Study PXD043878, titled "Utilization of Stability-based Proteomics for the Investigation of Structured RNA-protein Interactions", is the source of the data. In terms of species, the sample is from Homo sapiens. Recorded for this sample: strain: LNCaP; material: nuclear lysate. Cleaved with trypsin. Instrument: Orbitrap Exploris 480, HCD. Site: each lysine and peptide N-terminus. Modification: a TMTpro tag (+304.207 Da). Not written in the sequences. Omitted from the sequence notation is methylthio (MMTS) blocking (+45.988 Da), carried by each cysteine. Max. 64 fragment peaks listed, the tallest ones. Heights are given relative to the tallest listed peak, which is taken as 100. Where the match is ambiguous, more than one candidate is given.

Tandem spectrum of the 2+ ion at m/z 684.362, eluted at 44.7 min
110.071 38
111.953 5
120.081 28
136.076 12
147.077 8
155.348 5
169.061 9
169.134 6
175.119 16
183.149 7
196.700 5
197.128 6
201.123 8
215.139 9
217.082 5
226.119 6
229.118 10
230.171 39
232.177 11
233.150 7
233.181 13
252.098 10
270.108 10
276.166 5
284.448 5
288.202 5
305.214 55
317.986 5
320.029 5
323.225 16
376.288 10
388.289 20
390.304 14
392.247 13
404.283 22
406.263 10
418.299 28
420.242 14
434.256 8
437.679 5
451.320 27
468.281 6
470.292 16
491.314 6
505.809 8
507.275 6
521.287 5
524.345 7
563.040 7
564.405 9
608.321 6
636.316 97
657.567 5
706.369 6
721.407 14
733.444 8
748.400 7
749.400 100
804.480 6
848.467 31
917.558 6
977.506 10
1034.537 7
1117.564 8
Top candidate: DSEIVEGTIT
Certainty: 99%
PTMs: only the fixed ones
Intensity explained: 41%
Stretches of unproven order: I9-T10
Matched peaks:
110.071 38 ?
111.953 5 ?
120.081 28 ?
136.076 12 ?
147.077 8 ?
155.348 5 ?
169.061 9 ?
169.134 6 ?
175.119 16 ?
183.149 7 ?
196.700 5 ?
197.128 6 ?
201.123 8 ?
215.139 9 y2-H2O
217.082 5 ?
226.119 6 ?
229.118 10 ?
230.171 39 ?
232.177 11 ?
233.150 7 y2
233.181 13 ?
252.098 10 ?
270.108 10 ?
276.166 5 ?
284.448 5 ?
288.202 5 ?
305.214 55 cleaved tag
317.986 5 ?
320.029 5 ?
323.225 16 ?
376.288 10 ?
388.289 20 ?
390.304 14 ?
392.247 13 a1
404.283 22 ?
406.263 10 ?
418.299 28 ?
420.242 14 b1
434.256 8 ?
437.679 5 ?
451.320 27 ?
468.281 6 ?
470.292 16 ?
491.314 6 ?
505.809 8 ?
507.275 6 b2
521.287 5 ?
524.345 7 ?
563.040 7 ?
564.405 9 ?
608.321 6 a3
636.316 97 b3
657.567 5 ?
706.369 6 ?
721.407 14 a4
733.444 8 ?
748.400 7 ?
749.400 100 b4
804.480 6 ?
848.467 31 b5
917.558 6 ?
977.506 10 b6
1034.537 7 b7
1117.564 8 b8-H2O